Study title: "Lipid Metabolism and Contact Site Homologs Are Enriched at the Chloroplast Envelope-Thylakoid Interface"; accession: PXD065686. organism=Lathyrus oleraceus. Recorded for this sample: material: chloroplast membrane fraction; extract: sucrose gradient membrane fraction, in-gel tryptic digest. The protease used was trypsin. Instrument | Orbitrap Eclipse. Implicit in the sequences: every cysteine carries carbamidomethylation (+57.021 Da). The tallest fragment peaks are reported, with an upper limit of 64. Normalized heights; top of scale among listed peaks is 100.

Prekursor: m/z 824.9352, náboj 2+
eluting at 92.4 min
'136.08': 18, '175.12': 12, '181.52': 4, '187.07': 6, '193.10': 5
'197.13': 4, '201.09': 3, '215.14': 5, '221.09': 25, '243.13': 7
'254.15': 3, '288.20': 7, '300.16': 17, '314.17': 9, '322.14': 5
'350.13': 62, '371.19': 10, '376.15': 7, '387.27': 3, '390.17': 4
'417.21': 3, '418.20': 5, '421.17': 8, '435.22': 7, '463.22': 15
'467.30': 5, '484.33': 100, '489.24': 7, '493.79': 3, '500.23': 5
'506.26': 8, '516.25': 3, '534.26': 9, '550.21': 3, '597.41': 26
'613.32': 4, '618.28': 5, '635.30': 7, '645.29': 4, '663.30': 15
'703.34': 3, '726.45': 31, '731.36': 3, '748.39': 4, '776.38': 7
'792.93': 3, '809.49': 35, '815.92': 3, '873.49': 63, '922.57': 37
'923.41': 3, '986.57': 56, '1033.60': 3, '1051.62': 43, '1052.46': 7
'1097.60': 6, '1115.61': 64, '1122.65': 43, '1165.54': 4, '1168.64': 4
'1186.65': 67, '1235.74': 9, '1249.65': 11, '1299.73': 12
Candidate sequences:
* YGELAEIM[Oxidation]EIPVLR (prob. 0.99)
Theoretical neutral mass: 1647.8542 Da | Intensity explained: 92% | Backbone bonds with an ion: 12 of 13 | Neutral mass: 1647.856 Da
Peak labels:
136.08: imm Y
175.12: y1
187.07: int(GE)
193.10: a2
197.13: int(PV)
201.09: int(AE)
215.14: int(EL-28)
221.09: b2
243.13: int(EL)
288.20: y2
300.16: int(GEL)
314.17: int(ELA)
322.14: a3
350.13: b3
371.19: int(GELA)
387.27: y3
390.17: int(EIM[Oxidation])
435.22: a4
463.22: b4
467.30: y4-17
484.33: y4
493.79: y8^2
506.26: a5
516.25: b5-18
534.26: b5
597.41: y5
635.30: a6
645.29: b6-18
663.30: b6
726.45: y6
748.39: a7
776.38: b7
792.93: prec-64^2
809.49: y7-64
815.92: prec-18^2
873.49: y7
922.57: y8-64
986.57: y8
1051.62: y9-64
1052.46: b9
1097.60: y9-18
1115.61: y9
1122.65: y10-64
1165.54: b10
1168.64: y10-18
1186.65: y10
1235.74: y11-64
1299.73: y11